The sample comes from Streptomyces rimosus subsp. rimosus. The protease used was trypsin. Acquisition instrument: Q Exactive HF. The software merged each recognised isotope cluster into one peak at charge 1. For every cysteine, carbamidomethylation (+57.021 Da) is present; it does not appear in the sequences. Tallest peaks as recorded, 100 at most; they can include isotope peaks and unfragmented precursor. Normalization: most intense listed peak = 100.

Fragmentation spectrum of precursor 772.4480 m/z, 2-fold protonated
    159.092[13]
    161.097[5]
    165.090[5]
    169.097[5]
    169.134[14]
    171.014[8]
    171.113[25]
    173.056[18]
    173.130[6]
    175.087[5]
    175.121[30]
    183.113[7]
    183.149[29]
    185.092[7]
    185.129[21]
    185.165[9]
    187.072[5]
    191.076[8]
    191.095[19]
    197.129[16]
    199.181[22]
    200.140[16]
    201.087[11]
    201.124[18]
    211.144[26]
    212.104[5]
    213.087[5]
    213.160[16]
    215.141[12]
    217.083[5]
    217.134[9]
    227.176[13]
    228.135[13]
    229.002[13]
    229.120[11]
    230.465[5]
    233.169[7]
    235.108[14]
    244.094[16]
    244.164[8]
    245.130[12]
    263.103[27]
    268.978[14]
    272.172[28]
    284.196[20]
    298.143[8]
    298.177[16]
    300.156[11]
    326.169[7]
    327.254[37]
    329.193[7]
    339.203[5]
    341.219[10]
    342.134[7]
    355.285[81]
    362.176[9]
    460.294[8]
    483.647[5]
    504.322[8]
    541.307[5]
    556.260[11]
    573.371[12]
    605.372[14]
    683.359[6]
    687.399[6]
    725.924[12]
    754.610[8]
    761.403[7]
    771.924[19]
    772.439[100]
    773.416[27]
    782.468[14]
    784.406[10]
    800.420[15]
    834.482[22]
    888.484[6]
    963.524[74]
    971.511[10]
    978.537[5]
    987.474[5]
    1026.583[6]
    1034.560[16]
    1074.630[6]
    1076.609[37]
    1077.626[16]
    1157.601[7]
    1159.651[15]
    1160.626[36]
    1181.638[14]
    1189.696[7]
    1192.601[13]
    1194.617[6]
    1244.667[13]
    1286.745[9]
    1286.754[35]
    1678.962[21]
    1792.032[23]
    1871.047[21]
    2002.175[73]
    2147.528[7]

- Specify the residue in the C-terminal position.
  Arginine, i.e. R.

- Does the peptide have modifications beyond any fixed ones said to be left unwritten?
  No modification to report.

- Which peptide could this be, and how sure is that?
  AVSPLIENFLSVVR
Estimated confidence: confident

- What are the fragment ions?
  175.121 -> y1, 573.371 -> y5, 834.482 -> y7, 963.524 -> y8, 1076.609 -> y9, 1189.696 -> y10, 1286.745 -> y11, 687.399 -> y12^2, 171.113 -> b2, 971.511 -> b9